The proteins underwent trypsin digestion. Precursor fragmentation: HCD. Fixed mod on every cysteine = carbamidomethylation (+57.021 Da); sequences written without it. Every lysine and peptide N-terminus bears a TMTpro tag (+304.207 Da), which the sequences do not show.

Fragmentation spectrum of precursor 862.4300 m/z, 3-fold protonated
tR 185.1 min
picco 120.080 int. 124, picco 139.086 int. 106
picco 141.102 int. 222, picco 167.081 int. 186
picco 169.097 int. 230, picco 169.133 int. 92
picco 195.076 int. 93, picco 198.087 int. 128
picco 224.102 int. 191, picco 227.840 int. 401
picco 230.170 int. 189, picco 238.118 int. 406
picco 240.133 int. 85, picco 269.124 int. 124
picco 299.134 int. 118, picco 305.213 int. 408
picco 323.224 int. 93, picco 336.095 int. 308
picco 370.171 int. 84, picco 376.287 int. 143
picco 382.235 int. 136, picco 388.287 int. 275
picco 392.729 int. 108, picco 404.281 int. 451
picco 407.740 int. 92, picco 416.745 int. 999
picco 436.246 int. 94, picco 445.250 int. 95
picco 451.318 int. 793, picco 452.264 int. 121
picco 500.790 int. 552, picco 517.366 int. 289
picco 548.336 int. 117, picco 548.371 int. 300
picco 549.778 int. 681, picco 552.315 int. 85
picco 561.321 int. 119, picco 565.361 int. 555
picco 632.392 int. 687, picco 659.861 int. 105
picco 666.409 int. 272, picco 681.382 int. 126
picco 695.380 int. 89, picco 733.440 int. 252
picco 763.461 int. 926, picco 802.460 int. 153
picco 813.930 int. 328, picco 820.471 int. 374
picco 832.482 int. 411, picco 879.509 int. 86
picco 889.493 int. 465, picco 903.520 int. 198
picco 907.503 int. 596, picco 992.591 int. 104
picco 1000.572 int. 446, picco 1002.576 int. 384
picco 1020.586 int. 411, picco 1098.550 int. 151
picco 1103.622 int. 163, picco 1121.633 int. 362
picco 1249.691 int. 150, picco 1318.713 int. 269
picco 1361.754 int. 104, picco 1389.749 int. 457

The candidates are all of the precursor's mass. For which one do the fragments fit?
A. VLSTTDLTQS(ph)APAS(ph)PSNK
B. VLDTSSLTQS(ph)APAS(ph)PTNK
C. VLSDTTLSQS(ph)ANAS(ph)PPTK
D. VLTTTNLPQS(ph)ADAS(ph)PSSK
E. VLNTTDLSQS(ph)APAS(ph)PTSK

B
Number of matched b and y ions: 4 for A, 16 for B, 8 for C, 3 for D and 3 for E.

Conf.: almost certain
Matched peaks: 141.102 is int AP-28 | 169.097 is int AP | 240.133 is int APA | 305.213 is intact tag | 336.095 is int S(ph)AP | 376.287 is a(1) | 382.235 is y(4)^2+ | 404.281 is b(1) | 416.745 is y(5)-98^2+ | 451.318 is y(1) | 452.264 is y(6)-98^2+ | 500.790 is y(7)-98^2+ | 517.366 is b(2) | 548.336 is y(2)-17 | 549.778 is y(7)^2+ | 565.361 is y(2) | 632.392 is b(3) | 666.409 is y(3) | 733.440 is b(4) | 763.461 is y(4) | 802.460 is b(5)-18 | 820.471 is b(5) | 832.482 is y(5)-98 | 879.509 is a(6) | 889.493 is b(6)-18 | 903.520 is y(6)-98 | 907.503 is b(6) | 992.591 is a(7) | 1000.572 is y(7)-98 | 1002.576 is b(7)-18 | 1020.586 is b(7) | 1098.550 is y(7) | 1103.622 is b(8)-18 | 1121.633 is b(8) | 1249.691 is b(9) | 1318.713 is b(10)-98 | 1389.749 is b(11)-98